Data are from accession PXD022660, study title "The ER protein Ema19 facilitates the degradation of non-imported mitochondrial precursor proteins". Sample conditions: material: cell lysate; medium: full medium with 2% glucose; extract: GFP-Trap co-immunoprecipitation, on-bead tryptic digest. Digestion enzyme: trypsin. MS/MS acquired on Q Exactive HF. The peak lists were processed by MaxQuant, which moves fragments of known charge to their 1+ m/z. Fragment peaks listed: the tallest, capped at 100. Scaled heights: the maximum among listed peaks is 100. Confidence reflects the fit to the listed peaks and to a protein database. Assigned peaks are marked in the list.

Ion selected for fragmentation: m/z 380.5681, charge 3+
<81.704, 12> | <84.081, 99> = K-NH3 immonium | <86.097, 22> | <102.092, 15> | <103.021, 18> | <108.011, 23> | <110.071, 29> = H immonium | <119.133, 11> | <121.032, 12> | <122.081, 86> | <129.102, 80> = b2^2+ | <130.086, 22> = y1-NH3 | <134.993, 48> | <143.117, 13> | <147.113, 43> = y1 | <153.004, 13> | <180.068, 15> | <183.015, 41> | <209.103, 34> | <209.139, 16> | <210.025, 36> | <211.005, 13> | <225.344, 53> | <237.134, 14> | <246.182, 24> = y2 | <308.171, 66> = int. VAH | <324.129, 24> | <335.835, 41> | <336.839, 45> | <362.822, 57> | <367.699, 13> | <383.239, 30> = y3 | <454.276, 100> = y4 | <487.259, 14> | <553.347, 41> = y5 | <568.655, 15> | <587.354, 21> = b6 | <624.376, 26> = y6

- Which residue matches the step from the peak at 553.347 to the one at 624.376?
  The separation is 71.029, consistent with alanine (A) at residue mass 71.037.

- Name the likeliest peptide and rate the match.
  KKSATAVAHVK - very high

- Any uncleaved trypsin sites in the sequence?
  Yes; the enzyme missed 2, after K1 and K2.

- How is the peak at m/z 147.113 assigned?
  The peak at m/z 147.113 belongs to y1, i.e. the last residue (K), charge 1+.